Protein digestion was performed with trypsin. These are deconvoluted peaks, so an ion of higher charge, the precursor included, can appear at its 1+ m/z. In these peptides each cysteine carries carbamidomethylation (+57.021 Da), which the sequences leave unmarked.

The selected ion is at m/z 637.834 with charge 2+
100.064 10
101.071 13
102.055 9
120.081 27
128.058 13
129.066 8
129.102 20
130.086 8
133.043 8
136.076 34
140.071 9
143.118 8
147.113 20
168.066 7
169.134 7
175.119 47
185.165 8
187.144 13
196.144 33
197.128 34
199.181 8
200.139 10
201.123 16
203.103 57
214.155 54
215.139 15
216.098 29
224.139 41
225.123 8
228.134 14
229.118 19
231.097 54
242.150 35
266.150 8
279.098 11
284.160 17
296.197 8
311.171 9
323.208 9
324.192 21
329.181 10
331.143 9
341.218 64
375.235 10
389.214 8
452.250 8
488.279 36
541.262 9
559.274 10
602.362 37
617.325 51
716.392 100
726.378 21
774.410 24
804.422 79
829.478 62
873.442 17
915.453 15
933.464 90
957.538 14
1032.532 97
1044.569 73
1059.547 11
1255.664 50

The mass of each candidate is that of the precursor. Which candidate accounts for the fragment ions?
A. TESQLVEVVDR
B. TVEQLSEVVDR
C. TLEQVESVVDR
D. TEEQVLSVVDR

A, i.e. TESQLVEVVDR.

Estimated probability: 0.99
Assignments:
101.071: Q immonium
102.055: E immonium
175.119: y1
203.103: a2
231.097: b2
311.171: int(SQL-18)
329.181: int(SQL)
341.218: int(QLV)
389.214: y3
488.279: y4
541.262: b5-18
559.274: b5
617.325: y5
716.392: y6
829.478: y7
957.538: y8
1044.569: y9